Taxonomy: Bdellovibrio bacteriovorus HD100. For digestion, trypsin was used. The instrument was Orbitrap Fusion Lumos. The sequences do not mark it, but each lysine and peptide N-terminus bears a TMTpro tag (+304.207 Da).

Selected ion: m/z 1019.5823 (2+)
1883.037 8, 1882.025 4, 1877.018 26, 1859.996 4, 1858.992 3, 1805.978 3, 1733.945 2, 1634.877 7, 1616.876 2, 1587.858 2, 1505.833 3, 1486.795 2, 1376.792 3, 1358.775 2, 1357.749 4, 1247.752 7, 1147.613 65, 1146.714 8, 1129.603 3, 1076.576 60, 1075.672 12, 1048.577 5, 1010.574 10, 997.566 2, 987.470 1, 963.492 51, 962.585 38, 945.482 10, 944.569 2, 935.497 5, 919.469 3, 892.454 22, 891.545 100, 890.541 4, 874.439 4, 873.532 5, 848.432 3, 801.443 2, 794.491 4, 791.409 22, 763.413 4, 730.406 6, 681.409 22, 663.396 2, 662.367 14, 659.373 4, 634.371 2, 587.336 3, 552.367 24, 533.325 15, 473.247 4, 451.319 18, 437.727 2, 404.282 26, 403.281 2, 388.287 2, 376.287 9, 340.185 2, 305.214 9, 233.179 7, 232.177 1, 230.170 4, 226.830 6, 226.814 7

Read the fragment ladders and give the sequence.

Taking the precursor at m/z 1019.5823 with its charge of 2+, we get a neutral mass of 2037.150 Da.

Start at 19.018 (water plus a proton) and follow the y series from the C-terminus:
y1 451.319: +432.301 = K(+304.21)
y2 552.367: +101.048 = T
y3 681.409: +129.042 = E
y4 794.491: +113.082 = L/I
y5 891.545: +97.054 = P
y6 962.585: +71.040 = A
y7 1075.672: +113.087 = L/I
y8 1146.714: +71.042 = A
y9 1247.752: +101.038 = T
y10 1376.792: +129.040 = E
y11 1505.833: +129.041 = E
y12 1634.877: +129.044 = E
Going from the last y ion to the whole peptide (MH+): 403.28 = V with the terminal +304.21

b ladder, starting at 1.007 for a proton, read from the N-terminus:
b1 404.282: +403.275 = V with the terminal +304.21
b2 533.325: +129.043 = E
b3 662.367: +129.042 = E
b4 791.409: +129.042 = E
b5 892.454: +101.045 = T
b6 963.492: +71.038 = A
b7 1076.576: +113.084 = L/I
b8 1147.613: +71.037 = A
b10 1357.749: +210.136 = a mass that would fit L/I + P
b11 1486.795: +129.046 = E
(MH+ - H2O) less the final b ion: 533.35 = a mass that would fit K(+304.21) + T

This spectrum was matched to VEEETALAPIETK, which has a computed mass of 2037.149 Da. The ladders do not distinguish L from I.

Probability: 99%
Fragment annotation: 305.214 tag ion, 340.185 internal-PIE, 376.287 a1+, 404.282 b1+, 451.319 y1+, 533.325 b2+, 552.367 y2+, 634.371 a3+, 662.367 b3+, 663.396 y3-H2O+, 681.409 y3+, 763.413 a4+, 791.409 b4+, 794.491 y4+, 873.532 y5-H2O+, 874.439 b5-H2O+, 891.545 y5+, 892.454 b5+, 935.497 a6+, 944.569 y6-H2O+, 945.482 b6-H2O+, 962.585 y6+, 963.492 b6+, 1010.574 p-H2O++, 1048.577 a7+, 1075.672 y7+, 1076.576 b7+, 1129.603 b8-H2O+, 1146.714 y8+, 1147.613 b8+, 1247.752 y9+, 1357.749 b10+, 1358.775 y10-H2O+, 1376.792 y10+, 1486.795 b11+, 1505.833 y11+, 1616.876 y12-H2O+, 1634.877 y12+